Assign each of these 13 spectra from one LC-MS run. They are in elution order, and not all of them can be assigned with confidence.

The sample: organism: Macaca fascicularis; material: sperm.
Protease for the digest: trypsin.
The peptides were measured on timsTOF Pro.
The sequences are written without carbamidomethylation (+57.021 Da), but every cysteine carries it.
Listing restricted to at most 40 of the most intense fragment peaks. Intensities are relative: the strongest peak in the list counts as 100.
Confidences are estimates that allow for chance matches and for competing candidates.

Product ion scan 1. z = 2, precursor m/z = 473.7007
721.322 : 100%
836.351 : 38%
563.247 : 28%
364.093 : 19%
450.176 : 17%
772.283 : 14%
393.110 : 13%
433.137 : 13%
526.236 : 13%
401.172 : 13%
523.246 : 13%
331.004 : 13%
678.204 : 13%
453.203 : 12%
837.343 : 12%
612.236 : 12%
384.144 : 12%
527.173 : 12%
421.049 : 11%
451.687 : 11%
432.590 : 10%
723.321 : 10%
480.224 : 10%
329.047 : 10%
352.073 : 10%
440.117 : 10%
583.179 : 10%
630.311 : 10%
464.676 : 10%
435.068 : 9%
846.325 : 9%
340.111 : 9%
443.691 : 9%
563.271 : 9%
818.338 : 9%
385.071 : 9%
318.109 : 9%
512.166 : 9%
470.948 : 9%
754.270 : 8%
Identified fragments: 450.176 y3+ | 563.271 y4+ | 721.322 y6+ | 818.338 y7+ | 384.144 b4+ | 772.283 b7+ | 433.137 y3-NH3+ | 754.270 b7-H2O+
Peptide call: QD[Dehydrated]GTLCDR - favoured

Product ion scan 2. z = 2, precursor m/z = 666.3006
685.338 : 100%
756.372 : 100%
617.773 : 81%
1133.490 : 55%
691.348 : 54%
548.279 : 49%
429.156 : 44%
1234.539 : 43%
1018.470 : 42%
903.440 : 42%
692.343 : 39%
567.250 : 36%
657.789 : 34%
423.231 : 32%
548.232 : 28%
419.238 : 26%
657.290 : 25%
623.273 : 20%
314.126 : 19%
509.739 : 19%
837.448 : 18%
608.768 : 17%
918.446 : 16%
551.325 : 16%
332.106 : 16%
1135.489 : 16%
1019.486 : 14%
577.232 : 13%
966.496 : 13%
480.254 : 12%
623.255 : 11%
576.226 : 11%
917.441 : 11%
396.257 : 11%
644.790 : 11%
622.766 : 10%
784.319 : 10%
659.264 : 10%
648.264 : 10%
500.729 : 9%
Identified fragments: 419.238 y3+ | 548.279 y4+ | 685.338 y5+ | 756.372 y6+ | 903.440 y7+ | 1018.470 y8+ | 509.739 y8++ | 1133.490 y9+ | 567.250 y9++ | 1234.539 y10+ | 617.773 y10++ | 429.156 b4+ | 576.226 b5+ | 784.319 b7+ | 500.729 y8-H2O++ | 608.768 y10-H2O++ | 548.232 a5+ | 657.290 precursor-H2O++ | 657.789 precursor-NH3++ | 332.106 int. TDD
Peptide call: PTDDFAHEMIR - secure
Calculated monoisotopic mass: 1330.5976 Da | Backbone bonds with an ion: 8 of 10 | Order not fixed by the main ion series: M9-R11

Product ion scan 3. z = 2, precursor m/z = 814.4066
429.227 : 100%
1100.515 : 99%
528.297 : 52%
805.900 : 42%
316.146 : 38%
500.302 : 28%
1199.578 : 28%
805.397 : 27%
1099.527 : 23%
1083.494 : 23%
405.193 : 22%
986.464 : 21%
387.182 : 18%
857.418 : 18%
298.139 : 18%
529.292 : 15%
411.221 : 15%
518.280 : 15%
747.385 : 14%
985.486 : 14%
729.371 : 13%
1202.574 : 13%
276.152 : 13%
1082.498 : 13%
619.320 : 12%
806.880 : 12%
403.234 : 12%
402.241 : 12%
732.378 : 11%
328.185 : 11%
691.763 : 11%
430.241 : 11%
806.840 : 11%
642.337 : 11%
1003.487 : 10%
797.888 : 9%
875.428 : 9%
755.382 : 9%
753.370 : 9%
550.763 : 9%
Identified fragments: 276.152 y2+ | 405.193 y3+ | 518.280 y4+ | 619.320 y5+ | 747.385 y6+ | 875.428 y7+ | 1003.487 y8+ | 1100.515 y9+ | 550.763 y9++ | 1199.578 y10+ | 316.146 b3+ | 429.227 b4+ | 528.297 b5+ | 753.370 b7+ | 387.182 y3-H2O+ | 729.371 y6-H2O+ | 857.418 y7-H2O+ | 985.486 y8-H2O+ | 986.464 y8-NH3+ | 1082.498 y9-H2O+ | 1083.494 y9-NH3+ | 298.139 b3-H2O+ | 411.221 b4-H2O+ | 500.302 a5+ | 805.397 precursor-H2O++ | 805.900 precursor-NH3++ | 328.185 int. DLV
Peptide call: VTDLVN[Ammonia-loss]QQQTLEEK - uncertain / VTDLVNQ[Ammonia-loss]QQTLEEK - outside chance
The peaks do not settle the modification site.

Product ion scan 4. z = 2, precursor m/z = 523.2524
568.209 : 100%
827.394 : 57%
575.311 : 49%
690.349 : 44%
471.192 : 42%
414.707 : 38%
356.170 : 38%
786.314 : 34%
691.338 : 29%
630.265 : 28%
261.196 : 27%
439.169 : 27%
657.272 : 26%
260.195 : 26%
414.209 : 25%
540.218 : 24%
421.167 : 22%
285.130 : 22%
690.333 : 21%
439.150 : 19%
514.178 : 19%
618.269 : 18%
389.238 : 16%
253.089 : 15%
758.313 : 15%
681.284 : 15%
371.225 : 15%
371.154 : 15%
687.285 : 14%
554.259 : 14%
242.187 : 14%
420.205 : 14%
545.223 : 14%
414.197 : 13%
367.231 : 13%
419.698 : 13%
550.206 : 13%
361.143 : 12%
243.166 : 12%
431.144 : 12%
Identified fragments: 260.195 y2+ | 389.238 y3+ | 575.311 y4+ | 690.349 y5+ | 827.394 y6+ | 414.209 y6++ | 356.170 b3+ | 471.192 b4+ | 657.272 b5+ | 786.314 b6+ | 242.187 y2-H2O+ | 243.166 y2-NH3+ | 371.225 y3-H2O+ | 439.169 int. HDW | 568.209 int. HDWE
Peptide call: AFHDWELK - secure
Calculated monoisotopic mass: 1044.5029 Da | Backbone bonds with an ion: 5 of 7 | Order not fixed by the main ion series: A1-F2, L7-K8

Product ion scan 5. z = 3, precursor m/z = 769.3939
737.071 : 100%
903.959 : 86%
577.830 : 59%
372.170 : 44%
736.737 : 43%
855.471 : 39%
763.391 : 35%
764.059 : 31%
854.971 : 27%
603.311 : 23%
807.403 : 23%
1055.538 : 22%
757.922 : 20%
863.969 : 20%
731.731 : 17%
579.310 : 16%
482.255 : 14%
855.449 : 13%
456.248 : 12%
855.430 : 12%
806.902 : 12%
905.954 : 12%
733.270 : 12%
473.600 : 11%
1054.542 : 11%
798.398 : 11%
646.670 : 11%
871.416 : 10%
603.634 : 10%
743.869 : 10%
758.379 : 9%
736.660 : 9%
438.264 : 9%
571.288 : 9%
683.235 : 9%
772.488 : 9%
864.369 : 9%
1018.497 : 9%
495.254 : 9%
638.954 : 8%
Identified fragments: 438.264 y4+ | 577.830 y11++ | 758.379 y14++ | 806.902 y15++ | 855.430 y16++ | 903.959 y17++ | 372.170 b3+ | 757.922 y15-H3PO4++ | 798.398 y15-NH3++ | 854.971 y17-H3PO4++ | 482.255 b4-H2O+ | 579.310 b5-H2O+ | 1054.542 b10-H3PO4+ | 736.737 precursor-H3PO4+++ | 763.391 precursor-H2O+++ | 737.071 precursor-H3PO4+++ iso1 | 807.403 y15++ iso1 | 855.471 y17-H3PO4++ iso1
Peptide call: EEIKPPPPPS[Phospho]PPPRPATPPPK - favoured

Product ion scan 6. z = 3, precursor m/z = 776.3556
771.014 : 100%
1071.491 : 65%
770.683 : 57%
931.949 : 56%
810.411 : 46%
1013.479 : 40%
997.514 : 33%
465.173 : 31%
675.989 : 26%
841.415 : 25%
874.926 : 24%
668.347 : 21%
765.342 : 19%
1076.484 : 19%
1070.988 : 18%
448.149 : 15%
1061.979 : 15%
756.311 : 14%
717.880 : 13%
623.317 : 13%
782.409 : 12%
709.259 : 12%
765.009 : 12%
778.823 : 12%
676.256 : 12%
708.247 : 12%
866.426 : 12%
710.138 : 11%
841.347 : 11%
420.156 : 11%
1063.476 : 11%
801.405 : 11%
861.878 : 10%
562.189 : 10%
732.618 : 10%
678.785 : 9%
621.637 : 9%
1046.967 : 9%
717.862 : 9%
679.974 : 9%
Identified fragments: 841.415 y8+ | 997.514 y10+ | 810.411 y16++ | 874.926 y17++ | 931.949 y18++ | 621.637 y18+++ | 1013.479 y19++ | 675.989 y19+++ | 1070.988 y20++ | 465.173 b3+ | 708.247 b5+ | 801.405 y16-H2O++ | 866.426 y17-NH3++ | 1061.979 y20-H2O++ | 562.189 b4-NH3+ | 770.683 precursor-NH3+++ | 771.014 precursor-NH3+++ iso1
Peptide call: WDYNEGEVTHVGVGHSGNITR - probable
Calculated monoisotopic mass: 2326.0727 Da | Backbone bonds with an ion: 7 of 20 | Order not fixed by the main ion series: G6-V11, G12-V13, G14-R21

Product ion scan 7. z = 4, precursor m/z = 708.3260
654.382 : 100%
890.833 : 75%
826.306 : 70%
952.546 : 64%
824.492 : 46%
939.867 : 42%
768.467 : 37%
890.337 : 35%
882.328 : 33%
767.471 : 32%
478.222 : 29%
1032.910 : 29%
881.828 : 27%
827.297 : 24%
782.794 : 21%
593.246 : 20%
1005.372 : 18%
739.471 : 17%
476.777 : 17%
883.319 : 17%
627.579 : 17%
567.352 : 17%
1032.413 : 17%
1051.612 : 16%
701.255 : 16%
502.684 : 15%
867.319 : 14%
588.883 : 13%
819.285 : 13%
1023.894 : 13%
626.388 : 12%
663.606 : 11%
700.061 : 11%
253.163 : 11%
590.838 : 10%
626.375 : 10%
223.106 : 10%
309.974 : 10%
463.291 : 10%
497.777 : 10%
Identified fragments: 478.222 y4+ | 593.246 y5+ | 867.319 y7+ | 502.684 y8++ | 701.255 y11++ | 782.794 y12++ | 826.306 y13++ | 890.337 y14++ | 939.867 y15++ | 1032.413 y17++ | 567.352 b5+ | 654.382 b6+ | 767.471 b7+ | 824.492 b8+ | 952.546 b9+ | 476.777 b9++ | 1051.612 b10+ | 881.828 y14-NH3++ | 1023.894 y17-NH3++ | 253.163 b2-NH3+ | 463.291 b4-NH3+ | 626.388 a6+ | 739.471 a7+ | 882.328 y14-NH3++ iso1 | 890.833 y14++ iso1 | 1032.910 y17++ iso1
Peptide call: IRPISSIGQVQSYMEHHCNN[Deamidated]STDR - probable
Calculated monoisotopic mass: 2829.2923 Da | Backbone bonds with an ion: 13 of 23 | Order not fixed by the main ion series: I1-S5, M14-H16, C18-N19, S21-R24

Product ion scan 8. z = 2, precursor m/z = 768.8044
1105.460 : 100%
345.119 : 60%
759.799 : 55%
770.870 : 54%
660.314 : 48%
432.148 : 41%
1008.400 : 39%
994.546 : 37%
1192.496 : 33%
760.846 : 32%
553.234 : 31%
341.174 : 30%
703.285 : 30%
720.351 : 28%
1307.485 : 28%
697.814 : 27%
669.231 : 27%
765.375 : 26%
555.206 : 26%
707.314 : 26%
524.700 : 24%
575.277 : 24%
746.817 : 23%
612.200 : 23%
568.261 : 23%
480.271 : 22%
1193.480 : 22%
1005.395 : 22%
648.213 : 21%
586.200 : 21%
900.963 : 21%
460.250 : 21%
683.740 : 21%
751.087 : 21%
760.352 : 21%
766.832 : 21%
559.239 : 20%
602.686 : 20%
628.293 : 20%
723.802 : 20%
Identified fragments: 460.250 y4+ | 575.277 y5+ | 1008.400 y8+ | 1105.460 y9+ | 553.234 y9++ | 1192.496 y10+ | 345.119 b3+ | 432.148 b4+ | 759.799 precursor-H2O++
Peptide call: PSCSPSCWDLDGR - favoured

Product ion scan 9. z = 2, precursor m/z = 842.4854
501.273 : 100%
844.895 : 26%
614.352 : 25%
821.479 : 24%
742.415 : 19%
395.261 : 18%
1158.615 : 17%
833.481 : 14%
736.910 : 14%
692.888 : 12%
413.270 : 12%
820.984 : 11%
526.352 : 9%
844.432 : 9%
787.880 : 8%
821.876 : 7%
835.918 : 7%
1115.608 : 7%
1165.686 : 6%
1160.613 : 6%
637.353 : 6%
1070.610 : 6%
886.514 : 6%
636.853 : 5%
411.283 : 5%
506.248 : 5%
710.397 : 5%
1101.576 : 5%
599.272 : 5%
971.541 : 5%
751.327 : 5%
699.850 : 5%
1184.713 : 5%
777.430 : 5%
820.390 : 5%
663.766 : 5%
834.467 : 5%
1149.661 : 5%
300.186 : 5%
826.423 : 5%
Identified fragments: 501.273 y4+ | 614.352 y5+ | 742.415 y6+ | 1101.576 y9+ | 1158.615 y10+ | 692.888 y12++ | 300.186 b3+ | 413.270 b4+ | 526.352 b5+ | 1070.610 b10+ | 826.423 y7-NH3+ | 777.430 y14-NH3++ | 395.261 b4-H2O+ | 1165.686 b11-H2O+ | 833.481 precursor-H2O++
Peptide call: LVSLIGSK[Carbamyl]TQIPTQR - outside chance

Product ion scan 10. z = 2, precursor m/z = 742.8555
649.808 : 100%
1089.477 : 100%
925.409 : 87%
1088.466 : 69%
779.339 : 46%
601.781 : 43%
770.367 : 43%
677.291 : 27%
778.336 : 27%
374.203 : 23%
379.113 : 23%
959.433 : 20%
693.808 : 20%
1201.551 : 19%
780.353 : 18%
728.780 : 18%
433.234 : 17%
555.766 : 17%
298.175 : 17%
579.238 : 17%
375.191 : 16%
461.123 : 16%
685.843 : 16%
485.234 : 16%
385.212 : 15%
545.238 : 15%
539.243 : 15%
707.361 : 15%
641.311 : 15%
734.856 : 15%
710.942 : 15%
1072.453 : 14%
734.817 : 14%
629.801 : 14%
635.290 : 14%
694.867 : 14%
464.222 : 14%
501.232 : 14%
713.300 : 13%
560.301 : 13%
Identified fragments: 677.291 y5+ | 778.336 y6+ | 925.409 y7+ | 1088.466 y8+ | 1201.551 y9+ | 649.808 y10++ | 560.301 b5+ | 707.361 b6+ | 385.212 y3-NH3+ | 545.238 y4-NH3+ | 298.175 int. SPL | 374.203 int. PLY
Peptide call: VSPLYFTDCNLR - uncertain / VSPIYFTDCNLR - uncertain
The I/L forms fit the peaks equally well.

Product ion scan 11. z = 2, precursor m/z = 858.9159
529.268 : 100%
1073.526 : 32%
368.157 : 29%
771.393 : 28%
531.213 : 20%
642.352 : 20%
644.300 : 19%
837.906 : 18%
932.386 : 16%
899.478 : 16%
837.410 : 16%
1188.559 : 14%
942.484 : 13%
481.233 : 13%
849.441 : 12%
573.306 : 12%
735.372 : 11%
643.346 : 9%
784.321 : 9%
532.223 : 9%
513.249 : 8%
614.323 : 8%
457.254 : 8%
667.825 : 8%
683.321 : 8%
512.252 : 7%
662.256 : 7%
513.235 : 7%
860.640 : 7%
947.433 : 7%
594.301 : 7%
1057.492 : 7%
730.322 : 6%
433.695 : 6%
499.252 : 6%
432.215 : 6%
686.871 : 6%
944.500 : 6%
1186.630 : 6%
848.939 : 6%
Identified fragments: 432.215 y3+ | 529.268 y4+ | 642.352 y5+ | 771.393 y6+ | 942.484 y7+ | 1073.526 y8+ | 368.157 b3+ | 531.213 b4+ | 644.300 b5+ | 1188.559 b9+
Peptide call: GFYYIMK[Carbamyl]ELPQER - probable
Calculated monoisotopic mass: 1715.8341 Da | Backbone bonds with an ion: 8 of 12 | Order not fixed by the main ion series: G1-Y3, Q11-R13

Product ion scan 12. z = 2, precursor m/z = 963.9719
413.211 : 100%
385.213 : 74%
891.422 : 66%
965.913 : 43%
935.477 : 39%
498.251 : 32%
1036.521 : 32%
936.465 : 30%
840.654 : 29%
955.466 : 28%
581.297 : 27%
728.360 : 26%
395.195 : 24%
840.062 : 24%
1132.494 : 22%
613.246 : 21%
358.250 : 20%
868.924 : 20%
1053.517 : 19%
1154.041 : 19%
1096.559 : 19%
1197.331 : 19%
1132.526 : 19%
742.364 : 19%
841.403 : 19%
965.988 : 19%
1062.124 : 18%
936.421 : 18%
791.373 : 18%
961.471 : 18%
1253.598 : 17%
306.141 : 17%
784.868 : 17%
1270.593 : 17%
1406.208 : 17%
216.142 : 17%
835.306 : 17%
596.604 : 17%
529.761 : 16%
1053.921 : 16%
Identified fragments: 935.477 y9+ | 1036.521 y10+ | 413.211 b6+ | 581.297 b8+ | 728.360 b9+ | 891.422 b10+ | 395.195 b6-H2O+ | 385.213 a6+ | 955.466 precursor-NH3++
Peptide call: AGGAGVPAFYTPTGYGTLVQ - probable
Calculated monoisotopic mass: 1925.9523 Da | Backbone bonds with an ion: 5 of 19 | Order not fixed by the main ion series: A1-V6, P7-A8, P12-Q20

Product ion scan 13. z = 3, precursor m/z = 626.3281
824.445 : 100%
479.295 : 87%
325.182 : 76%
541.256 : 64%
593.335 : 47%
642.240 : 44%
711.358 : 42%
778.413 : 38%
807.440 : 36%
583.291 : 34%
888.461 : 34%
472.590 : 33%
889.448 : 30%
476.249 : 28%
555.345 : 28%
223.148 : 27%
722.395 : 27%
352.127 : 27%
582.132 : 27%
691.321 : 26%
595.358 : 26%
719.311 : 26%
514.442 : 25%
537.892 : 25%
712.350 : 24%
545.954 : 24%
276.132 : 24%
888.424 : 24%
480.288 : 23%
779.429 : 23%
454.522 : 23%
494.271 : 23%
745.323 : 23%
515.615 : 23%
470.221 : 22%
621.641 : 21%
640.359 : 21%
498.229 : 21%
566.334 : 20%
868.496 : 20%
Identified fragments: 479.295 y4+ | 593.335 y5+ | 778.413 y7+ | 541.256 b6+ | 711.358 b8+ | 824.445 b9+ | 889.448 y8-NH3+ | 325.182 int. NPL | 470.221 int. PDSGL
Peptide call: APDSGLLGLFQGQNPLLH - probable
Calculated monoisotopic mass: 1875.9843 Da | Backbone bonds with an ion: 6 of 17 | Order not fixed by the main ion series: A1-L6, L7-G8, F10-Q11, G12-Q13, P15-H18